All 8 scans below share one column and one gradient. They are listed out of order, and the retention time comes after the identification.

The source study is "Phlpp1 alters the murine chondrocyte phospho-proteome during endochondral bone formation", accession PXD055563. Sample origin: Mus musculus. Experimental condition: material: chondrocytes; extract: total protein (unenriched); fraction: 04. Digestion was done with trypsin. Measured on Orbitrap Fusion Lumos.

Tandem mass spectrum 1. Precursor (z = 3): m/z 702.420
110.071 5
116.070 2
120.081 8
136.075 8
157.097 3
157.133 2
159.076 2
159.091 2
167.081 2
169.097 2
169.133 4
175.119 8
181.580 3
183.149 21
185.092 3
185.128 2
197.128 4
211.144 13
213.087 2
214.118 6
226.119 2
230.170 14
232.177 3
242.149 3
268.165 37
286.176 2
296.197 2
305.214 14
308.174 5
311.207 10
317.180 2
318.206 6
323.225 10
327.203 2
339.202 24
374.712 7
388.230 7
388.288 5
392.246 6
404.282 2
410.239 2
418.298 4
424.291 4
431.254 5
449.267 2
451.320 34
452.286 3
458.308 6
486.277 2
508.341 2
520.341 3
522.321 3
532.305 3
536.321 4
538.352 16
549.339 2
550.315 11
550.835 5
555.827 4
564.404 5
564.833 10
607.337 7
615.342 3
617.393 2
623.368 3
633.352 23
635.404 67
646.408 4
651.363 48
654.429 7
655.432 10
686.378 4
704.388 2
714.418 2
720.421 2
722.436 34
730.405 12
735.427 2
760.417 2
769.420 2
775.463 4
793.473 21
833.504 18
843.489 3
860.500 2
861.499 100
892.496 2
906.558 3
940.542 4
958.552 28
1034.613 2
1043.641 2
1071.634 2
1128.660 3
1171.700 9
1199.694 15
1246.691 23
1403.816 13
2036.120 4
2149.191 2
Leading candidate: (tmtpro)-SGTTPLPLGAIASPSK(tmtpro)
Confidence: very strong, 99%
Other candidates: nothing close
Annotation: internal-SP-CO = 157.097, internal-AI-CO = 157.133, internal-GT = 159.076, internal-SP-H2O = 167.081, internal-PL-CO = 183.149, internal-SP = 185.092, internal-AI = 185.128, internal-PL = 211.144, internal-LGA = 242.149, internal-PLG = 268.165, cleaved tag = 305.214, y3²⁺ = 318.206, internal-PLGA = 339.202, b1 = 392.246, b2-H2O = 431.254, b2 = 449.267, y1 = 451.320, internal-PLGAI = 452.286, y2-H2O = 520.341, a3 = 522.321, b3-H2O = 532.305, y2 = 538.352, internal-PLPLGA = 549.339, b3 = 550.315, y3-H2O = 617.393, a4 = 623.368, b4-H2O = 633.352, y3 = 635.404, b4 = 651.363, y4 = 722.436, b5-H2O = 730.405, y5-H2O = 775.463, y5 = 793.473, a6 = 833.504, b6-H2O = 843.489, b6 = 861.499, y6 = 906.558, b7-H2O = 940.542, b7 = 958.552, y8 = 1034.613, a8 = 1043.641, b8 = 1071.634, b9 = 1128.660, a10 = 1171.700, b10 = 1199.694
RT: 95.3 min

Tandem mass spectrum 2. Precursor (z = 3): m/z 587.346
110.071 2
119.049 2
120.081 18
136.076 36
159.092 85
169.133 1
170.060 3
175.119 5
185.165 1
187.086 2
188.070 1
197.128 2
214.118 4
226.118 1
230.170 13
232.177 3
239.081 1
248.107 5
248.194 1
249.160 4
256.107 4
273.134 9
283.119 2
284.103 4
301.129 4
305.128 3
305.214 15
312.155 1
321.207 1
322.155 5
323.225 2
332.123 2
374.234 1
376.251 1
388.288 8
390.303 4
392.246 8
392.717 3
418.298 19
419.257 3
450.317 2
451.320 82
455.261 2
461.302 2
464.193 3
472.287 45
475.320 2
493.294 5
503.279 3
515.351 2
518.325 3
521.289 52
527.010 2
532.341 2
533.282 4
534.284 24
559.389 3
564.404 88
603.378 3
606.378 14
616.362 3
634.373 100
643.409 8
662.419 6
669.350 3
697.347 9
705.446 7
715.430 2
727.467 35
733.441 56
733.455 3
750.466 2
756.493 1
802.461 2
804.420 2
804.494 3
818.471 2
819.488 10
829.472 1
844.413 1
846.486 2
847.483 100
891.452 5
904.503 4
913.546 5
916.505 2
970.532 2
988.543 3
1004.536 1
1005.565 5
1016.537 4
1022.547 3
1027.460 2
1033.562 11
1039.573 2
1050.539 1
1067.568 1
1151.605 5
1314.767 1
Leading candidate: (tmtpro)-SELVNWYLK(tmtpro)
Confidence: very strong, 99%
Other candidates: nothing close
Annotation: imm(Y) = 136.076, imm(W) = 159.092, internal-VN = 214.118, internal-NW-CO = 273.134, internal-NW = 301.129, cleaved tag = 305.214, b1 = 392.246, y1 = 451.320, internal-NWY = 464.193, a2 = 493.294, b2-H2O = 503.279, b2 = 521.289, y2 = 564.404, a3 = 606.378, b3-H2O = 616.362, b3 = 634.373, a4 = 705.446, b4-H2O = 715.430, y3 = 727.467, b4 = 733.441, a5 = 819.488, b5-H2O = 829.472, b5 = 847.483, y4 = 913.546, a6 = 1005.565, b6-NH3 = 1016.537, b6 = 1033.562
RT: 104.2 min

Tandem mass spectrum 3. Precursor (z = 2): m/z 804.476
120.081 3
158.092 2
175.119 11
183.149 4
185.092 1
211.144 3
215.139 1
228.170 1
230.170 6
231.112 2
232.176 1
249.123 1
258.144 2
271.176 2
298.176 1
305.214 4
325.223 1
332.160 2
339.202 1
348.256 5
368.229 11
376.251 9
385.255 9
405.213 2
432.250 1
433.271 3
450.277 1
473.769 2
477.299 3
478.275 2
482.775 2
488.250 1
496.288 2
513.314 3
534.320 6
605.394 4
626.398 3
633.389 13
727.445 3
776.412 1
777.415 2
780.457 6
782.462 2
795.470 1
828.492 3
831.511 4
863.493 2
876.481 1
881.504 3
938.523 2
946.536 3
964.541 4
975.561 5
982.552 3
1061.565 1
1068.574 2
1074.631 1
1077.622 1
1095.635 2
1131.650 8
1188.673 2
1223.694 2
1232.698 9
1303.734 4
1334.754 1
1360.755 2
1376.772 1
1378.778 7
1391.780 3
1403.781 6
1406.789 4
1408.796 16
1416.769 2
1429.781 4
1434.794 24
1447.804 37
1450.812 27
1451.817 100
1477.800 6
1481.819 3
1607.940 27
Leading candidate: (tmtpro)-ATGVFTTLQPLR
Confidence: very strong, 99%
Other candidates: nothing close
Annotation: imm(F) = 120.081, y1-NH3 = 158.092, y1 = 175.119, internal-TGV = 258.144, y2-NH3 = 271.176, cleaved tag = 305.214, internal-LQP = 339.202, a1 = 348.256, y3-NH3 = 368.229, b1 = 376.251, y3 = 385.255, internal-TGVF = 405.213, b2 = 477.299, y4-NH3 = 496.288, y4 = 513.314, b3 = 534.320, a4 = 605.394, y5 = 626.398, b4 = 633.389, y6 = 727.445, b5 = 780.457, prec-H2O²⁺ = 795.470, y7 = 828.492, b6-H2O = 863.493, b6 = 881.504, b7-H2O = 964.541, y8 = 975.561, b7 = 982.552, y9 = 1074.631, b8-H2O = 1077.622, b8 = 1095.635, y10 = 1131.650, b9 = 1223.694, y11 = 1232.698, prec = 1607.940
RT: 95.0 min

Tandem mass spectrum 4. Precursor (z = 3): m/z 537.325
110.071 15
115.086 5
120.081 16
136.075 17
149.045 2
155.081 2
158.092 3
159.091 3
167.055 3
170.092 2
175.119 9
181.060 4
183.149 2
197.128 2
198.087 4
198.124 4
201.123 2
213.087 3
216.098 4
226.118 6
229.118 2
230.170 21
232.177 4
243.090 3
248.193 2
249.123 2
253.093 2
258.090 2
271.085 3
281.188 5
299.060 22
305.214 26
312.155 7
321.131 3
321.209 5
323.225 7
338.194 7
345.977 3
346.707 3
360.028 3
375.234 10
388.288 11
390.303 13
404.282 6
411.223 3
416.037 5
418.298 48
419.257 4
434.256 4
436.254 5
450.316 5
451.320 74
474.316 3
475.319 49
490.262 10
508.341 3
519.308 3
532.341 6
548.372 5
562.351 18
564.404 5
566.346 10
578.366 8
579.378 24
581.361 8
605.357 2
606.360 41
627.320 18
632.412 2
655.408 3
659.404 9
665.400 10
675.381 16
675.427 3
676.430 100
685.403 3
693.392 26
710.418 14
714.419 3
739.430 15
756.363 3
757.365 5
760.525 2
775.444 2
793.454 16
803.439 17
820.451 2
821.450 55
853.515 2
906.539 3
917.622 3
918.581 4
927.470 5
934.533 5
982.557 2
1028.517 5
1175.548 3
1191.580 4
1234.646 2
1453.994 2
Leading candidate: (tmtpro)-LGMSQIPQK(tmtpro)
Confidence: very strong, 99%
Other candidates: nothing close
Annotation: internal-SQ-H2O = 198.087, internal-PQ-CO = 198.124, internal-SQ = 216.098, internal-PQ = 226.118, cleaved tag = 305.214, a1 = 390.303, b1 = 418.298, y1 = 451.320, b2 = 475.319, y2-NH3 = 562.351, a3 = 578.366, y2 = 579.378, b3 = 606.360, y3-NH3 = 659.404, a4 = 665.400, b4-H2O = 675.381, y3 = 676.430, b4 = 693.392, a5 = 793.454, b5-H2O = 803.439, b5 = 821.450, a6 = 906.539, b6 = 934.533
RT: 76.9 min

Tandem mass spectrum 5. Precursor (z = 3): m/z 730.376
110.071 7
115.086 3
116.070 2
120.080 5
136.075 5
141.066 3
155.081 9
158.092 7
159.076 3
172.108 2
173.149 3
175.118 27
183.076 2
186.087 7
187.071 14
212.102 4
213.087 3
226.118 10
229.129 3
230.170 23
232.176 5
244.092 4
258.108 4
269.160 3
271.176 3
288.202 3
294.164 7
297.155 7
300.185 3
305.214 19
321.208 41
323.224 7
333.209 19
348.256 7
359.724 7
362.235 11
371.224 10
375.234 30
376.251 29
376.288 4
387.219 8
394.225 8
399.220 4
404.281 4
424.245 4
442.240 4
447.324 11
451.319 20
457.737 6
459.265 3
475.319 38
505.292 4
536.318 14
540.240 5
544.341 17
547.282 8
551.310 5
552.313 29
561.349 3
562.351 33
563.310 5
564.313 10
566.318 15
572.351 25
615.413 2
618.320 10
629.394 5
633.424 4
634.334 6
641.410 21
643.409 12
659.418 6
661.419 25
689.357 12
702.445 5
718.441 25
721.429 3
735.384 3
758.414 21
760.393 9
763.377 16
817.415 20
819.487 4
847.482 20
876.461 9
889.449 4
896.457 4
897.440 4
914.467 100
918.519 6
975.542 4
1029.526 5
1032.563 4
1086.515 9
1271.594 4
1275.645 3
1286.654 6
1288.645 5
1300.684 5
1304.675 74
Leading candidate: (tmtpro)-AVSVGEAGGAGDPGAAAGDSLR
Confidence: very strong, 99%
Other candidates: nothing close
Annotation: internal-PG = 155.081, y1-NH3 = 158.092, internal-GE-CO = 159.076, y1 = 175.118, internal-AGG = 186.087, internal-GE = 187.071, internal-DP = 213.087, internal-PGA = 226.118, internal-AGD = 244.092, internal-GEA = 258.108, y2-NH3 = 271.176, y2 = 288.202, internal-PGAA = 297.155, cleaved tag = 305.214, a1 = 348.256, y3 = 375.234, b1 = 376.251, a2 = 447.324, y10²⁺ = 457.737, b2 = 475.319, b3-H2O = 544.341, y5 = 547.282, b3 = 562.351, y6 = 618.320, a4 = 633.424, b4-H2O = 643.409, b4 = 661.419, y7 = 689.357, b5 = 718.441, y8 = 760.393, y9 = 817.415, a6 = 819.487, b6 = 847.482, y10-H2O = 896.457, y10-NH3 = 897.440, y10 = 914.467, b7 = 918.519, b8 = 975.542, b9 = 1032.563, y12 = 1086.515, y15 = 1271.594, b12 = 1275.645
RT: 63.7 min

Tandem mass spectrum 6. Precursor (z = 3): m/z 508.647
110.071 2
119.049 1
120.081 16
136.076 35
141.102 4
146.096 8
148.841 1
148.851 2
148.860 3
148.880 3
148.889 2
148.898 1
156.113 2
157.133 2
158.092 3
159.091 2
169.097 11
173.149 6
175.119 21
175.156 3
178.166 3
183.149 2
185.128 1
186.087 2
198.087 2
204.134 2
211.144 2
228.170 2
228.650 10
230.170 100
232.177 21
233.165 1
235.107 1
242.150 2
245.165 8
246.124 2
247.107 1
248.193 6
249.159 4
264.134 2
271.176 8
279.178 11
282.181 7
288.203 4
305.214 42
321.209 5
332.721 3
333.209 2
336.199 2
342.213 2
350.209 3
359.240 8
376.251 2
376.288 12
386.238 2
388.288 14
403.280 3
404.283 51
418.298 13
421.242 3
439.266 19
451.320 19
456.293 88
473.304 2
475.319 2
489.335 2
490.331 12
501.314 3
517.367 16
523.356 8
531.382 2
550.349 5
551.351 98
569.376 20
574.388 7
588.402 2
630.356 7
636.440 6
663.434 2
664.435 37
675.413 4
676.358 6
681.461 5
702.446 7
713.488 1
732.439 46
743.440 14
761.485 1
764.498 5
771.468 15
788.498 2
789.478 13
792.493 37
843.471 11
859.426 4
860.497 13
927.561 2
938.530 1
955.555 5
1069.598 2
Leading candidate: (tmtpro)-VFLQYLPAIR
Confidence: very strong, 99%
Other candidates: nothing close
Annotation: imm(F) = 120.081, imm(Y) = 136.076, internal-PA-CO = 141.102, internal-AI-CO = 157.133, y1-NH3 = 158.092, internal-PA = 169.097, y1 = 175.119, internal-LP-CO = 183.149, internal-AI = 185.128, internal-LP = 211.144, y4²⁺ = 228.650, internal-LQ = 242.150, y2-NH3 = 271.176, internal-LPA = 282.181, y2 = 288.203, cleaved tag = 305.214, y3-NH3 = 342.213, y3 = 359.240, a1 = 376.288, b1 = 404.283, y4-NH3 = 439.266, y4 = 456.293, a2 = 523.356, b2 = 551.351, y5 = 569.376, a3 = 636.440, b3 = 664.435, y6 = 732.439, a4 = 764.498, b4 = 792.493, y7-NH3 = 843.471, y7 = 860.497, a5 = 927.561, b5-NH3 = 938.530, b5 = 955.555
RT: 117.0 min

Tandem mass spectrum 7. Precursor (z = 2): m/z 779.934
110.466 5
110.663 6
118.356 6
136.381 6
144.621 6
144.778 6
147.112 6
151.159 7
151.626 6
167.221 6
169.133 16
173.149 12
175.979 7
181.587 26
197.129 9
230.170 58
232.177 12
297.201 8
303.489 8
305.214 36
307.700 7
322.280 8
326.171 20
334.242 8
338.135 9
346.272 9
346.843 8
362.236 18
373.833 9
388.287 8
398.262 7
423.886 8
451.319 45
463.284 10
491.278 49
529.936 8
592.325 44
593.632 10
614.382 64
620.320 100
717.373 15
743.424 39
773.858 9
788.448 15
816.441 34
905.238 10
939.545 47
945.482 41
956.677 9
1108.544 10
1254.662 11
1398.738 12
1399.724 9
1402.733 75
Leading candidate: (tmtpro)-GEEPVEYK(tmtpro)
Confidence: very strong, 99%
Other candidates: nothing close
Annotation: internal-PV-CO = 169.133, internal-PV = 197.129, cleaved tag = 305.214, internal-EPV = 326.171, a1 = 334.242, b1 = 362.236, y1 = 451.319, a2 = 463.284, b2 = 491.278, a3 = 592.325, y2 = 614.382, b3 = 620.320, b4 = 717.373, y3 = 743.424, a5 = 788.448, b5 = 816.441, y5 = 939.545, b6 = 945.482, b7 = 1108.544
RT: 56.4 min

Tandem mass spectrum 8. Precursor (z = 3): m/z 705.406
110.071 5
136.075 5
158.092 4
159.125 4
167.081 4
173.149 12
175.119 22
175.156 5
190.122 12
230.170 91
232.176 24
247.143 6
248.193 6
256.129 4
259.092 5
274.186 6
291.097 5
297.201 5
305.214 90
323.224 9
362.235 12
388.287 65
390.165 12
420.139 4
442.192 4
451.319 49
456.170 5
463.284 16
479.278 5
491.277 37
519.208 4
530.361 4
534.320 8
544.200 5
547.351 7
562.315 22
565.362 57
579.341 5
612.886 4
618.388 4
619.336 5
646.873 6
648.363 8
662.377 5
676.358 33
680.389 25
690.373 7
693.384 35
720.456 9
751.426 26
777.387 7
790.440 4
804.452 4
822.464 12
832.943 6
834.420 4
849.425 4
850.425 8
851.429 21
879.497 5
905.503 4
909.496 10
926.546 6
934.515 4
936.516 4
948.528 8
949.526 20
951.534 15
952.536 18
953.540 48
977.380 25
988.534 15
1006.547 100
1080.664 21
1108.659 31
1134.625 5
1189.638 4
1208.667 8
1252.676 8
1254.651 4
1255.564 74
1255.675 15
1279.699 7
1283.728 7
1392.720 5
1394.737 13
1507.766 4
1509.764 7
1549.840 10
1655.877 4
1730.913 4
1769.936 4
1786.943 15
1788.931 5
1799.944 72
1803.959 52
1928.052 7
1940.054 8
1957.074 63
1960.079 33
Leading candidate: (tmtpro)-GEANK(tmtpro)PSAADNK(tmtpro)
Confidence: very strong, 99%
Other candidates: nothing close
Annotation: internal-PSA = 256.129, cleaved tag = 305.214, b1 = 362.235, internal-PSAAD = 442.192, y1 = 451.319, a2 = 463.284, b2 = 491.277, a3 = 534.320, y2-H2O = 547.351, b3 = 562.315, y2 = 565.362, internal-ANK(tmtpro) = 618.388, b7²⁺ = 646.873, a4 = 648.363, y3-H2O = 662.377, b4 = 676.358, y3 = 680.389, y4 = 751.426, y5-H2O = 804.452, y5 = 822.464, y6 = 909.496, y7-H2O = 988.534, y7 = 1006.547, a5 = 1080.664, b5 = 1108.659, b10 = 1549.840
RT: 40.7 min